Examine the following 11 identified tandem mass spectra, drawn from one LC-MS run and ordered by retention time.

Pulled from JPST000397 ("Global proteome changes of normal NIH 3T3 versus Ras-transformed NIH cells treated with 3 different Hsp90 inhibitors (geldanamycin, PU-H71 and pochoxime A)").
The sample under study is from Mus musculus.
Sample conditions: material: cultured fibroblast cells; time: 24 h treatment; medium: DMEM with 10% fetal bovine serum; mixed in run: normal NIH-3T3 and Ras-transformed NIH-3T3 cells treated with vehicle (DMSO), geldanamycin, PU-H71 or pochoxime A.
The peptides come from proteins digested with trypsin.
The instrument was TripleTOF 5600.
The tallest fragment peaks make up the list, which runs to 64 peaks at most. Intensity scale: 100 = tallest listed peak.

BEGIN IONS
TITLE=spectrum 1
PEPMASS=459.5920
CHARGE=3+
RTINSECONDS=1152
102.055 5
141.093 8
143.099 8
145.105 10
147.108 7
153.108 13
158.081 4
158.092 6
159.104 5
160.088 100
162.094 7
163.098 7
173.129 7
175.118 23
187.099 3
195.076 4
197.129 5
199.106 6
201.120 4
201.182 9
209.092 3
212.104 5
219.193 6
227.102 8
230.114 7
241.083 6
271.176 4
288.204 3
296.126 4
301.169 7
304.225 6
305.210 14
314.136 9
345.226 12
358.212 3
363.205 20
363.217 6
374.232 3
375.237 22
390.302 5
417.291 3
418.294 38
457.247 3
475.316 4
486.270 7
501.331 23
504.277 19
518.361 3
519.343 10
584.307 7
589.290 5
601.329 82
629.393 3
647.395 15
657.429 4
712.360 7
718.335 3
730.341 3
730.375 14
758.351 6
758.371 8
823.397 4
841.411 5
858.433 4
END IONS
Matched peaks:
175.118: y(1) +R
288.204: y(2) +I
375.237: y(3) +S
504.277: y(4) +E
601.329: y(5) +P
301.169: y(5)(2+)
730.375: y(6) +E
858.433: y(7) +Q
418.294: b(1) +(itraq8)-L
519.343: b(2) +T
647.395: b(3) +Q
158.092: y(1)-NH3
271.176: y(2)-NH3
358.212: y(3)-NH3
486.270: y(4)-H2O
584.307: y(5)-NH3
712.360: y(6)-H2O
841.411: y(7)-NH3
501.331: b(2)-H2O
629.393: b(3)-H2O
390.302: a(1)
199.106: internal EP-CO
209.092: internal EP-H2O
212.104: internal TQ-H2O
227.102: internal EP
230.114: internal TQ
296.126: internal PES-H2O
314.136: internal PES
102.055: immonium E
305.210: whole tag
Candidate sequences:
1. (itraq8)-LTQEPESIR: confident, 99%
Intensity explained: 54%; Protein's organism: Mus musculus

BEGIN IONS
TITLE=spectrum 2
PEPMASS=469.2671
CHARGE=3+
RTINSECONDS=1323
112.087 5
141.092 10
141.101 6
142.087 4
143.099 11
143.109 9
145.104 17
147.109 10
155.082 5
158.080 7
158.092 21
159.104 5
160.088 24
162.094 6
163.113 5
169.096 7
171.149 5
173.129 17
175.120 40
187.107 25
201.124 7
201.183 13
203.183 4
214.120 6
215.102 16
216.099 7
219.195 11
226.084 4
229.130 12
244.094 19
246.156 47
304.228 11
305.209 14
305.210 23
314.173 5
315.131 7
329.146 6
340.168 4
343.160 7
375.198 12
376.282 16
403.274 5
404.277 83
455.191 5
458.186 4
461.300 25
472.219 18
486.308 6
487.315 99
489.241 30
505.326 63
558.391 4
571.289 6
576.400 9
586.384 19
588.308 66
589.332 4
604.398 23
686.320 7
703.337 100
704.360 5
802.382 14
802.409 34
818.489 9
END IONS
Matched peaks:
175.120: y(1) +R
246.156: y(2) +A
375.198: y(3) +E
489.241: y(4) +N
588.308: y(5) +V
703.337: y(6) +D
802.409: y(7) +V
404.277: b(1) +(itraq8)-V
505.326: b(2) +T
604.398: b(3) +V
818.489: b(5) +VD
158.092: y(1)-NH3
229.130: y(2)-NH3
472.219: y(4)-NH3
571.289: y(5)-NH3
686.320: y(6)-NH3
343.160: y(6)-H2O(2+)
487.315: b(2)-H2O
586.384: b(3)-H2O
376.282: a(1)
576.400: a(3)
173.129: internal TV-CO
187.107: internal VD-CO
201.124: internal TV
214.120: internal VN
215.102: internal VD
216.099: internal NE-CO
226.084: internal NE-H2O
244.094: internal NE
314.173: internal VVD
315.131: internal NEA
329.146: internal DVN
458.186: internal DVNE
112.087: immonium R-NH3
305.210: whole tag
Candidate sequences:
1. (itraq8)-VTVVDVNEAR: confident, 99%
Intensity explained: 77%; Protein's organism: Mus musculus

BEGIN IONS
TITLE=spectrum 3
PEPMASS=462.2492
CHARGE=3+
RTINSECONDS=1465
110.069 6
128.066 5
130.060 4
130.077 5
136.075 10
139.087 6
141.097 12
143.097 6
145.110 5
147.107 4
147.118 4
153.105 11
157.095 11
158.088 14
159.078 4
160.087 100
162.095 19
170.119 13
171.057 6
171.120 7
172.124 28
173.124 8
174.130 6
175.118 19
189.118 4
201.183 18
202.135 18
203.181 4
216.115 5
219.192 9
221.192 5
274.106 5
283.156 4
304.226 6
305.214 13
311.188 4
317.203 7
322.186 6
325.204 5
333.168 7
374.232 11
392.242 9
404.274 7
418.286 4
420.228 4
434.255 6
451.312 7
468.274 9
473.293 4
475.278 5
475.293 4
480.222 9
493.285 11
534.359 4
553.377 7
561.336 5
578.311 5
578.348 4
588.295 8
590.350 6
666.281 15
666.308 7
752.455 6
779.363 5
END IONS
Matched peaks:
175.118: y(1) +R
480.222: y(4) +SMS
666.281: y(6) +GE
779.363: y(7) +I
392.242: b(1) +(itraq8)-S
493.285: b(2) +T
475.278: b(2)-H2O
Candidate sequences:
1. (itraq8)-STIIGESMSR: probable, 90%
Intensity explained: 12%; Protein's organism: Mus musculus

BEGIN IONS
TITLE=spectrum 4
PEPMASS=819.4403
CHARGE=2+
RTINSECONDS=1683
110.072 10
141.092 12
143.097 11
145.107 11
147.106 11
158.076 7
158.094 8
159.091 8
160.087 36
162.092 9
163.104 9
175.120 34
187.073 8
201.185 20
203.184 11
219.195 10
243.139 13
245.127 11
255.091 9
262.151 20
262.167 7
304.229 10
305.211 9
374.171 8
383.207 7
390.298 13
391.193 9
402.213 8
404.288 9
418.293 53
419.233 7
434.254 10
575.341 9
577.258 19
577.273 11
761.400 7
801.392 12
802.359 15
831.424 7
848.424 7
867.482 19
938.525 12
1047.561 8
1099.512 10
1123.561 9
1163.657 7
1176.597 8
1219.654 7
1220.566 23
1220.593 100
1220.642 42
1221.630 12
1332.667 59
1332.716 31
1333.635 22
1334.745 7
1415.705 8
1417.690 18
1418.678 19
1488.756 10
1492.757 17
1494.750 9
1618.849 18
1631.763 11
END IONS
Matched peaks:
175.120: y(1) +R
419.233: y(3) +PF
575.341: y(5) +GV
848.424: y(8) +GSE
1220.593: y(12)
418.293: b(1) +(itraq8)-L
1219.654: b(10)
158.094: y(1)-NH3
402.213: y(3)-NH3
390.298: a(1)
305.211: whole tag
Candidate sequences:
1. (itraq8)-LPSTSGSEGVPFR: probable, 90%
Intensity explained: 26%; Protein's organism: Mus musculus

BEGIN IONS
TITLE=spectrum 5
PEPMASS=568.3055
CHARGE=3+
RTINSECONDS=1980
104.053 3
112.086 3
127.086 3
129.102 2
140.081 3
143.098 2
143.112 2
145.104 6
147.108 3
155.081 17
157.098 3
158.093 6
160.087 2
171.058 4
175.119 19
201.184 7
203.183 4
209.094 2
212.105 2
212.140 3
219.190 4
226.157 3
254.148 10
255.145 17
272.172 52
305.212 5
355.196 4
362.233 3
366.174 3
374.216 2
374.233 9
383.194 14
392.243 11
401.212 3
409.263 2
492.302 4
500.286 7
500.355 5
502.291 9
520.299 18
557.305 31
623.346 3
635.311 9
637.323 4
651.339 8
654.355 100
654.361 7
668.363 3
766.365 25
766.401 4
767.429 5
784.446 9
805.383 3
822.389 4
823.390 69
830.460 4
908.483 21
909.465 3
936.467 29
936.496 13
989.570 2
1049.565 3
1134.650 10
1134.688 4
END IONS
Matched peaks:
175.119: y(1) +R
272.172: y(2) +P
401.212: y(3) +E
500.286: y(4) +V
557.305: y(5) +G
654.355: y(6) +P
767.429: y(7) +I
392.243: b(1) +(itraq8)-S
520.299: b(2) +Q
651.339: b(3) +M
766.365: b(4) +D
823.390: b(5) +G
936.467: b(6) +L
1049.565: b(7) +I
158.093: y(1)-NH3
255.145: y(2)-NH3
637.323: y(6)-NH3
502.291: b(2)-H2O
805.383: b(5)-H2O
492.302: a(2)
623.346: a(3)
908.483: a(6)
127.086: internal PG-CO
129.102: internal GV-CO
155.081: internal PG
157.098: internal GV
254.148: internal PGV
383.194: internal PGVE
104.053: immonium M
112.086: immonium R-NH3
305.212: whole tag
Candidate sequences:
1. (itraq8)-SQMDGLIPGVEPR: confident, 99%
Intensity explained: 77%; Protein's organism: Mus musculus

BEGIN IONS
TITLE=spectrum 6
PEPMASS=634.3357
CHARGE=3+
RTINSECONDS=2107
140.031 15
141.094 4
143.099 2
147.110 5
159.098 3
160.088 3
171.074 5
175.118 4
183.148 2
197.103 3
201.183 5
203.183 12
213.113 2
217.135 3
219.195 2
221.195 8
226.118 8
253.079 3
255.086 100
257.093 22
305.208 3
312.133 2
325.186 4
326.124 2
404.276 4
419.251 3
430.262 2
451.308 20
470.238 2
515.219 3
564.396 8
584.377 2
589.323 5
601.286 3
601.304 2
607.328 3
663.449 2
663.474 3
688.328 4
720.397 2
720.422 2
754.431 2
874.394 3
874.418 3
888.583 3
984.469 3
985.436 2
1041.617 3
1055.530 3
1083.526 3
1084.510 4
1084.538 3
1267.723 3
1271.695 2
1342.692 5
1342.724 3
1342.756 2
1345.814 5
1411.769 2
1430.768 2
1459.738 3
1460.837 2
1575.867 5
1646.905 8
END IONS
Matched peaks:
175.118: y(1) +R
601.286: y(5)
688.328: y(6) +S
874.394: y(7) +W
1084.538: y(9) +PL
419.251: b(1) +(itraq8)-N
607.328: b(3) +TS
720.422: b(4) +L
589.323: b(3)-H2O
305.208: whole tag
Candidate sequences:
1. (itraq8)-NTSLPPLWSPEAER: probable, 90%
Intensity explained: 9%; Protein's organism: Mus musculus

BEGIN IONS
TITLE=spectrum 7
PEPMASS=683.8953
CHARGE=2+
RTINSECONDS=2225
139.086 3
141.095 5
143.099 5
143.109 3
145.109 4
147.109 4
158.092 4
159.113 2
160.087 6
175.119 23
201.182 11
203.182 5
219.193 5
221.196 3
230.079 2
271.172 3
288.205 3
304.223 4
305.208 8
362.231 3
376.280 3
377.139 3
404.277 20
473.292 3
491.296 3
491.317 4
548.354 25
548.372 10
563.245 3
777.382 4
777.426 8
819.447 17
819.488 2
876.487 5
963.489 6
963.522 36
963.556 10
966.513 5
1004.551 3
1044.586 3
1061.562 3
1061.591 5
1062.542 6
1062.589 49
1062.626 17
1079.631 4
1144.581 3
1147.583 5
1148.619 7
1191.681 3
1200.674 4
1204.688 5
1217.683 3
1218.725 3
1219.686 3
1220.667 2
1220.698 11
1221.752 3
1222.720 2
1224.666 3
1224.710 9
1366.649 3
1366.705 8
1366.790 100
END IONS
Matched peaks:
175.119: y(1) +R
288.205: y(2) +I
548.354: y(4) +FI
777.426: y(6) +ND
876.487: y(7) +V
963.522: y(8) +S
404.277: b(1) +(itraq8)-V
491.317: b(2) +S
819.447: b(5) +VND
966.513: b(6) +F
158.092: y(1)-NH3
271.172: y(2)-NH3
1061.591: b(7)-H2O
1062.589: b(7)-NH3
376.280: a(1)
1366.790: p
Candidate sequences:
1. (itraq8)-VSVNDFIIR: probable, 90%
Intensity explained: 58%; Protein's organism: Mus musculus

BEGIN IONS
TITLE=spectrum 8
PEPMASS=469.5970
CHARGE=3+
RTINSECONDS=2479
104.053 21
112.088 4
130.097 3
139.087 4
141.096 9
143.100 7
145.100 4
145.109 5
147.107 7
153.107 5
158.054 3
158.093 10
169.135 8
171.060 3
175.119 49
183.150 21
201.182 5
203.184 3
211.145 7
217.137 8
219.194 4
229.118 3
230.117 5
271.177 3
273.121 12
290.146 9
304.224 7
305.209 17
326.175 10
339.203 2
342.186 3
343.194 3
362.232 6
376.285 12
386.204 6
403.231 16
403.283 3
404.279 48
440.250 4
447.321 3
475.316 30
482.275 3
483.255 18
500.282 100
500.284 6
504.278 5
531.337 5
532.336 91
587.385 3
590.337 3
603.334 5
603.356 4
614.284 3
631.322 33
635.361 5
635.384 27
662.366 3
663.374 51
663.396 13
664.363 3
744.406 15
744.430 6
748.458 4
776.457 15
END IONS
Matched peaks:
175.119: y(1) +R
290.146: y(2) +D
403.231: y(3) +L
500.282: y(4) +P
631.322: y(5) +M
744.406: y(6) +L
404.279: b(1) +(itraq8)-V
475.316: b(2) +A
532.336: b(3) +G
663.374: b(4) +M
776.457: b(5) +L
158.093: y(1)-NH3
273.121: y(2)-NH3
386.204: y(3)-NH3
482.275: y(4)-H2O
483.255: y(4)-NH3
376.285: a(1)
447.321: a(2)
635.384: a(4)
183.150: internal PL-CO
211.145: internal PL
229.118: internal LD
342.186: internal LMP
104.053: immonium M
112.088: immonium R-NH3
305.209: whole tag
Candidate sequences:
1. (itraq8)-VAGMLMPLDR: confident, 99%
Intensity explained: 77%; Protein's organism: Mus musculus

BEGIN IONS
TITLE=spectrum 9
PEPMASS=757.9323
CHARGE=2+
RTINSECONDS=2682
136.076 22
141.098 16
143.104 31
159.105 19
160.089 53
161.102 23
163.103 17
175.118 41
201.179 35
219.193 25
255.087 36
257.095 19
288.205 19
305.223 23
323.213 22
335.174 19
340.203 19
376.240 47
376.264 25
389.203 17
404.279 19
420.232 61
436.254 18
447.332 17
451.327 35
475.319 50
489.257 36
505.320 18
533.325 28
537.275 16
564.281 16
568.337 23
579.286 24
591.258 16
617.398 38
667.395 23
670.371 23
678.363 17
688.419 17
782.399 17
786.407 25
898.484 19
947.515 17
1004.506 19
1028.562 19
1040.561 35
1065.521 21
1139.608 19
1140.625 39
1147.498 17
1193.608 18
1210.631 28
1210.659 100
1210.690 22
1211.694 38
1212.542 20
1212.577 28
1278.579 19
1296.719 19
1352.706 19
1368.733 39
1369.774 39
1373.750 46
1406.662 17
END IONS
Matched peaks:
175.118: y(1) +R
898.484: y(7)
1040.561: y(9) +AA
1139.608: y(10) +V
475.319: b(2) +(itraq8)-AV
617.398: b(4) +AA
688.419: b(5) +A
136.076: immonium Y
Candidate sequences:
1. (itraq8)-AVAAAYTFLQR: probable, 90%
Intensity explained: 14%; Protein's organism: Mus musculus

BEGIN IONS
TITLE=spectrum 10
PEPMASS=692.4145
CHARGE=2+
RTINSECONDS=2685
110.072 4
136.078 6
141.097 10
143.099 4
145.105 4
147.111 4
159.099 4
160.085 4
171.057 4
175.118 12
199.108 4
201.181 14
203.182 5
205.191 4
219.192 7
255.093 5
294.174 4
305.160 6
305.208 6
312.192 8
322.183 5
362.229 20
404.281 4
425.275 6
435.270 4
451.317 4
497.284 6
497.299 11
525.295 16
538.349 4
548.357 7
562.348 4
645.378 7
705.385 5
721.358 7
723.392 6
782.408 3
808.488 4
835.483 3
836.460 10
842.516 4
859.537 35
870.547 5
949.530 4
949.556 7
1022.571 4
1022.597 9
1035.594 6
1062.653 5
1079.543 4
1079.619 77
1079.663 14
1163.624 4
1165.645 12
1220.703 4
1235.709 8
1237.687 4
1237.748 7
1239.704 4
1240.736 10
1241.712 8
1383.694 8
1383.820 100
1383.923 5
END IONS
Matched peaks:
175.118: y(1) +R
322.183: y(2) +F
435.270: y(3) +L
548.357: y(4) +L
859.537: y(7) +PTL
1022.597: y(8) +Y
362.229: b(1) +(itraq8)-G
525.295: b(2) +Y
723.392: b(4) +PT
949.556: b(6) +LL
1062.653: b(7) +L
305.160: y(2)-NH3
842.516: y(7)-NH3
705.385: b(4)-H2O
497.299: a(2)
1383.820: p
312.192: internal PTL
425.275: internal PTLL
136.078: immonium Y
Candidate sequences:
1. (itraq8)-GYPTLLLFR: confident, 99%
Intensity explained: 45%; Protein's organism: Mus musculus

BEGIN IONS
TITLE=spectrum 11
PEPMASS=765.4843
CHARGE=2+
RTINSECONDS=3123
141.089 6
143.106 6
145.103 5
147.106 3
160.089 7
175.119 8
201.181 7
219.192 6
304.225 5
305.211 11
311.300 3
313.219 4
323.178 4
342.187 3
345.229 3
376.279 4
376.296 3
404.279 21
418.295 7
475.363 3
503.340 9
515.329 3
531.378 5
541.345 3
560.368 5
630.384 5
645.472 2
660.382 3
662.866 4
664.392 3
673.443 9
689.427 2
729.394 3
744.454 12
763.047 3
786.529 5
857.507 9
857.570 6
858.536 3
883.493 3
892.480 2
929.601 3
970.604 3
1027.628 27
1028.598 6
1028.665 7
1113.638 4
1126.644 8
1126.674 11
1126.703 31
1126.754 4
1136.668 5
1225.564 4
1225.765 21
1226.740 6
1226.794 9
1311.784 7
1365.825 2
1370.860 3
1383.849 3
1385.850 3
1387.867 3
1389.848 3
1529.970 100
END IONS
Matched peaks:
175.119: y(1) +R
345.229: y(3) +VA
515.329: y(5) +LG
857.507: y(9)
970.604: y(10) +L
1027.628: y(11) +G
1126.703: y(12) +V
404.279: b(1) +(itraq8)-V
503.340: b(2) +V
560.368: b(3) +G
673.443: b(4) +L
786.529: b(5) +L
857.570: b(6) +A
376.279: a(1)
475.363: a(2)
1529.970: p
305.211: whole tag
Candidate sequences:
1. (itraq8)-VVGLLAGTLGVAR: confident, 99%
Intensity explained: 52%; Protein's organism: Mus musculus